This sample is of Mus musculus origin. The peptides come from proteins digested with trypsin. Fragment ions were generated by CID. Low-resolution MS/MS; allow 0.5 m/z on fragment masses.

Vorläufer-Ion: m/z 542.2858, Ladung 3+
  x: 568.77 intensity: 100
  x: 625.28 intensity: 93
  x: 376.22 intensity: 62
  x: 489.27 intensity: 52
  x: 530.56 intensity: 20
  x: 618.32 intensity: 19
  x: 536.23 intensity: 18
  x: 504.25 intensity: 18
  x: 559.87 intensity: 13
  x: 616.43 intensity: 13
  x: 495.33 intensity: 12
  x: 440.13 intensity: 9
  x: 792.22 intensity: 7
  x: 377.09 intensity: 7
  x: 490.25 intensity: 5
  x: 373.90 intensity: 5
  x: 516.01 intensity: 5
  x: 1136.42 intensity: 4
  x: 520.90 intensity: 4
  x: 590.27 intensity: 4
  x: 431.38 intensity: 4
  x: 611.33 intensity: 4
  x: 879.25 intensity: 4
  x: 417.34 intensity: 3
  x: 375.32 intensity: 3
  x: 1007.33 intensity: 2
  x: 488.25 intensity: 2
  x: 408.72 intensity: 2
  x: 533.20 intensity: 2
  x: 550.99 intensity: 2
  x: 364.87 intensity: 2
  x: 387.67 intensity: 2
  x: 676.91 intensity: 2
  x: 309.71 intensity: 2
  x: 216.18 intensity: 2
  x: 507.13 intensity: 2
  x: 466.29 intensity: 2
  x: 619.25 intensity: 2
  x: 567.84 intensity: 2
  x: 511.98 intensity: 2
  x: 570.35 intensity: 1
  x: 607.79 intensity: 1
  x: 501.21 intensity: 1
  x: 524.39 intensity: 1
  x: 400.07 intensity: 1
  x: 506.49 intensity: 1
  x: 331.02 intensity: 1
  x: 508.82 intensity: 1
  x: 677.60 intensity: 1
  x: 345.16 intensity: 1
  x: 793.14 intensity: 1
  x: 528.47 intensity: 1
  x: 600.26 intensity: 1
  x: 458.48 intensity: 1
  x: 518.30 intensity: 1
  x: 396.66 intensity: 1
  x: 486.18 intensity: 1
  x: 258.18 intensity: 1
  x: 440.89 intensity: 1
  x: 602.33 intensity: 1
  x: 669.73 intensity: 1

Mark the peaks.
y3++: 309.71
y4++: 373.90
y1: 376.22
y1 M+1: 377.09
b6-H2O++: 387.67
y5++: 417.34
b7++: 440.13
y2: 489.27
y2 M+1: 490.25
b8-H2O++: 495.33
b8++: 504.25
p-H2O+++: 536.23
b9-H2O++: 559.87
b9++: 568.77
b4: 590.27
b10-H2O++: 616.43
y3: 618.32
y3 M+1: 619.25
b10++: 625.28
b6: 792.22
b6 M+1: 793.14
b7: 879.25
b8: 1007.33
b9: 1136.42

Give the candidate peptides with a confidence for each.
(tmt)-SDSASDSQEIK(tmt)
Confidence in the match: near certain, 99%

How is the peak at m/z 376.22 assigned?
That peak, m/z 376.22, is y1: the last residue (K), charge 1+.

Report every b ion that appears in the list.
b4, b6, b7, b8, b9 and b10.

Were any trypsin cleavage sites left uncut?
No, none.